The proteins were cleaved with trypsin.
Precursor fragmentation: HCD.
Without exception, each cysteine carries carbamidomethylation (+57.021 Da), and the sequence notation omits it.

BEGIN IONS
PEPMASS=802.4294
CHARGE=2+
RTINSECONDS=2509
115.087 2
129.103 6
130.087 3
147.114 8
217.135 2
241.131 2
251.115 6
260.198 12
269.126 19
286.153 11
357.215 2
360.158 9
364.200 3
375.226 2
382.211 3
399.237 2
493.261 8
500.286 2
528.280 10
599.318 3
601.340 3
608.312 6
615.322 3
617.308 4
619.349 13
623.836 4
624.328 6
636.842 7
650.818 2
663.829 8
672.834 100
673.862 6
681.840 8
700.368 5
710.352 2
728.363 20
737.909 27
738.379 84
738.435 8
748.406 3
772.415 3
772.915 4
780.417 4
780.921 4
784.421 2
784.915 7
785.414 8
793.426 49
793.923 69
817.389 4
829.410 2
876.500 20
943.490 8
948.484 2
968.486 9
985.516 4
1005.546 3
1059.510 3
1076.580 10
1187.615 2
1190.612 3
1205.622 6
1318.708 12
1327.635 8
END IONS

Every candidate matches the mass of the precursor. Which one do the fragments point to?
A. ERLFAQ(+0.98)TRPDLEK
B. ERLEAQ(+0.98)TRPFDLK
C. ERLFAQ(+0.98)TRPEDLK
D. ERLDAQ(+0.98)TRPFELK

It's B: ERLEAQ(+0.98)TRPFDLK. Matched b and y fragment ions: 7 for A, 20 for B, 10 for C and 9 for D.

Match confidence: secure, 99%
Explained peaks: y1-H2O+ at 129.103, y1-NH3+ at 130.087, y1+ at 147.114, y2+ at 260.198, b2-NH3+ at 269.126, b2+ at 286.153, y3-H2O+ at 357.215, int(PFD) at 360.158, y3+ at 375.226, b3-NH3+ at 382.211, b3+ at 399.237, b8++ at 493.261, a4+ at 500.286, b4+ at 528.280, b5+ at 599.318, y5-H2O+ at 601.340, b10++ at 615.322, y5+ at 619.349, b11-H2O++ at 663.829, b11++ at 672.834, a6+ at 700.368, b6-H2O+ at 710.352, b6+ at 728.363, y12++ at 737.909, precursor-H2O++ at 793.426, precursor-NH3++ at 793.923, b7+ at 829.410, y7+ at 876.500, b8-NH3+ at 968.486, b8+ at 985.516, y8+ at 1005.546, y9+ at 1076.580, y10-H2O+ at 1187.615, y10+ at 1205.622, y11+ at 1318.708, b11-NH3+ at 1327.635